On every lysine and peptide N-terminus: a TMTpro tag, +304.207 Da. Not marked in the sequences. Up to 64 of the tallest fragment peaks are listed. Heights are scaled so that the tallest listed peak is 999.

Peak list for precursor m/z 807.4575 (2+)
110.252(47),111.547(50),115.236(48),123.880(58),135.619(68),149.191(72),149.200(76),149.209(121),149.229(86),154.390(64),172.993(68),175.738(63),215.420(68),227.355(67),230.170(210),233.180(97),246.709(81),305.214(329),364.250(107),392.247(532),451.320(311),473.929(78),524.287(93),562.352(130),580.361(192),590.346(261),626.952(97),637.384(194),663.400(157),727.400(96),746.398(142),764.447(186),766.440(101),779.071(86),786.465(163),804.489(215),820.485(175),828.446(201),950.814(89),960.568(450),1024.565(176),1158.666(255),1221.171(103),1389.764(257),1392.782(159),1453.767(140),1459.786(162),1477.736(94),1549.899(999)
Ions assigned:
mz,ion
305.21,whole tag
364.25,a1
392.25,b1
451.32,y1
562.35,a3
580.36,y2
590.35,b3
663.40,y3-CH4SO
727.40,y3
764.45,y4-CH4SO
786.47,b5
828.45,y4
960.57,y6-CH4SO
1024.57,y6
1158.67,y8-CH4SO
Putative IDs:
1. SPTPVTM(+15.99)EK (secure, 99%)
Formula: C58[13C]14H122N12[15N]4O22S
Monoisotopic mass: 1612.8991 Da
Share of listed intensity explained: 44%
Backbone bonds with an ion: 6 of 8
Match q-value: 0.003
Source protein: Transmembrane protein 100 (Tmem100, Q9CQG9)
Position in protein: 15-23
Precursor neutral mass: 1612.900 Da
Stretches of unproven order: P2-T3, P4-V5

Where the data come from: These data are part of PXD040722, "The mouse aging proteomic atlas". The sample was sourced from Mus musculus. Recorded for this sample: strain: C57BL/6J; genotype: wild type; mixed in run: ages 6, 15, 24 and 30 months. Protein digestion was performed with trypsin. Note that the instrument was Orbitrap Fusion Lumos.